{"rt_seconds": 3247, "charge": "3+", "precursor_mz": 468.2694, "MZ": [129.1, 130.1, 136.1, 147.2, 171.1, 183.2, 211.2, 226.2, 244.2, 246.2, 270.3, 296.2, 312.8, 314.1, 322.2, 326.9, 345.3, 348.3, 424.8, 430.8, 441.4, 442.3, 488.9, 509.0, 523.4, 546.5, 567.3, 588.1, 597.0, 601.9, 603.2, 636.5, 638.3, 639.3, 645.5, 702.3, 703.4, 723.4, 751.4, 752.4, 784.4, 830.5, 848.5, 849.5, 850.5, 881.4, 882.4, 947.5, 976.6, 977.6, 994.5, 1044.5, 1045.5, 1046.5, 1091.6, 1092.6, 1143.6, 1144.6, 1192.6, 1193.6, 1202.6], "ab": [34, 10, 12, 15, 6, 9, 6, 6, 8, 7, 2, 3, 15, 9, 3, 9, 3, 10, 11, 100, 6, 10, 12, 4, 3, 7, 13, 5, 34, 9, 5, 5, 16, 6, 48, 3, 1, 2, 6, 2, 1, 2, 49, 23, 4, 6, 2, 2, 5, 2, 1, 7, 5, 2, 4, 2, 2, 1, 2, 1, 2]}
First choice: LPTDKPLASAYVK, probability 0.99
Modifications: none
Elemental formula: C65H107N15O19
Mass error: -0.3 ppm
Intensity explained: 72%
Backbone bonds with an ion: 10 of 12
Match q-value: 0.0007
Observed mass: 1401.786 Da
Peptide ends: one end was not made by the enzyme
Fragment ions:
m/z 147.2: y1
m/z 246.2: y2
m/z 567.3: y5
m/z 638.3: y6
m/z 751.4: y7
m/z 848.5: y8
m/z 424.8: y8^2+
m/z 1091.6: y10
m/z 546.5: y10^2+
m/z 1192.6: y11
m/z 597.0: y11^2+
m/z 645.5: y12^2+
m/z 430.8: y12^3+
m/z 211.2: b2
m/z 326.9: b6^2+
m/z 994.5: b10
m/z 129.1: y1-H2O
m/z 636.5: y12-H2O^2+
m/z 183.2: a2
m/z 488.9: y9^2+ or b10-H2O^2+
m/z 136.1: immonium Y
m/z 639.3: y6 isotope
m/z 752.4: y7 isotope
m/z 849.5: y8 isotope
m/z 1092.6: y10 isotope
m/z 1193.6: y11 isotope

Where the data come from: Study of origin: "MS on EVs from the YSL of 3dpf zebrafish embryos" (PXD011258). The sample was prepared from Danio rerio. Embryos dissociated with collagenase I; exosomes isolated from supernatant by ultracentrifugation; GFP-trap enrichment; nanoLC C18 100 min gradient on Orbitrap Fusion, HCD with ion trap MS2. Proteolytic enzyme: trypsin. Instrument used: LTQ Orbitrap. Fragmentation used: HCD. Expect fragment mass errors of up to 0.5 m/z.